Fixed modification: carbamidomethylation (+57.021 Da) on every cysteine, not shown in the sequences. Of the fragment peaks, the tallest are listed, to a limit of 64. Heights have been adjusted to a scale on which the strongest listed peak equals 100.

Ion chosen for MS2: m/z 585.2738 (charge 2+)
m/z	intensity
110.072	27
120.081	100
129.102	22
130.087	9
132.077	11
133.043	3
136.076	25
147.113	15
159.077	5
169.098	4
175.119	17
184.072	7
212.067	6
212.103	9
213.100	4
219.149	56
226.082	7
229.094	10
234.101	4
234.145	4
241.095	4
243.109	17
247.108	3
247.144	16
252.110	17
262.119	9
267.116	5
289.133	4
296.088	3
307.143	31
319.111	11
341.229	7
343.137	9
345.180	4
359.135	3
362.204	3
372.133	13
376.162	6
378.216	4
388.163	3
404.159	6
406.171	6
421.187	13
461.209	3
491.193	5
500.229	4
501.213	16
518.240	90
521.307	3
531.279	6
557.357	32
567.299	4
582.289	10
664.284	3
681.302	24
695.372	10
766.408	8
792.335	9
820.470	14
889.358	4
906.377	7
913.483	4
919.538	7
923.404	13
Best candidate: VFNQYPNCK (prob. 99%)
Modified residues: only the fixed ones
Calculated mass: 1168.5335 Da
Precursor error: -0.4 ppm
Cleavages seen: 6 of 8
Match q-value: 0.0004
Stretches of unproven order: V1-F2, N3-Q4
Interpreted peaks: 120.081 Imm-F, 518.240 y4, 219.149 a2, 307.143 y2, 136.076 Imm-Y, 681.302 y5, 129.102 y1-H2O, 243.109 internal-NQ, 247.144 b2, 501.213 y4-NH3, 147.113 y1, 421.187 y3, 372.133 internal-PNC, 923.404 y7, 792.335 y6-NH3, 262.119 internal-FN, 130.087 y1-NH3, 212.103 internal-PN, 906.377 y7-NH3, 406.171 internal-NQY, 404.159 y3-NH3, 500.229 y4-H2O, 289.133 y2-H2O, 133.043 Imm-C(cam)

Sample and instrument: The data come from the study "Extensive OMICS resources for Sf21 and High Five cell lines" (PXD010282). The study's record names Spodoptera frugiperda and Trichoplusia ni. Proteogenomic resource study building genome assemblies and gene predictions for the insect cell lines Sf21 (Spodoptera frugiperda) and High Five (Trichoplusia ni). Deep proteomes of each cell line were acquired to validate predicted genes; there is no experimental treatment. Sample details: strain: Sf21; material: cells; extract: tryptic peptides, high pH reversed-phase prefractionated; method: MaxQuant Andromeda peak list, HCD FTMS. The sample was digested using trypsin. Multiply charged fragments may be listed at their singly charged m/z, since the data were charge-deconvoluted.